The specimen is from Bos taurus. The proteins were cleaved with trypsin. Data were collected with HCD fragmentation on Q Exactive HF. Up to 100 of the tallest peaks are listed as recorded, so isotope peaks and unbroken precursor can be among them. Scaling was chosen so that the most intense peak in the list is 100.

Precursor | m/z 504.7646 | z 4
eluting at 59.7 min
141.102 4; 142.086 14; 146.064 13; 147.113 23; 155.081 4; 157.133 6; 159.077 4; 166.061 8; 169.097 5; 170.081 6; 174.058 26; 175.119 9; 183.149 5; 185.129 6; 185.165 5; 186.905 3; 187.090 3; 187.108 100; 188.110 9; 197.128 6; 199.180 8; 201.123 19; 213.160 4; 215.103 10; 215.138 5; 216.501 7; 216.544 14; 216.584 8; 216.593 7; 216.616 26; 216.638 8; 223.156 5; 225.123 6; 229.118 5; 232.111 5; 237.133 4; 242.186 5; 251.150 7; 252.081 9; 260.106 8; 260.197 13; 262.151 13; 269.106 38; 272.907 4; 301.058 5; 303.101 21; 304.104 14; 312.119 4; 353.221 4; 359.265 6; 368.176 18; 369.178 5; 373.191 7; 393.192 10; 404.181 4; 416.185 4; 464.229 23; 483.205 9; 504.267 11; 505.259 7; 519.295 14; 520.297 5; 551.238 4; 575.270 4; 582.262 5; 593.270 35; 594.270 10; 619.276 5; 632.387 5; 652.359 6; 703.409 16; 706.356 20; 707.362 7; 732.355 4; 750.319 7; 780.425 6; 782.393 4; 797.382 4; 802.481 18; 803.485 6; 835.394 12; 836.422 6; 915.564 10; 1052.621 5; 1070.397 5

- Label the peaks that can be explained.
  147.11 = y1 +K | 260.20 = y2 +L | 359.27 = y3 +V | 519.30 = y4 +C(+57.02) | 632.39 = y5 +L | 703.41 = y6 +A | 802.48 = y7 +V | 915.56 = y8 +I | 1052.62 = y9 +H | 652.36 = y12(2+) +GGH | 215.10 = b2 +DV | 483.21 = b4 +MH | 582.26 = b5 +V | 551.24 = b10(2+) | 242.19 = y2-18 | 187.11 = a2 | 368.18 = internal VMH | 373.19 = internal LC(+57.02)V | 188.11 = a2 isotope | 369.18 = internal VMH isotope | 520.30 = y4 isotope | 803.49 = y7 isotope

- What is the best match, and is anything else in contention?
  DVMHVMGGHHIVALC(+57.02)VLK, 99%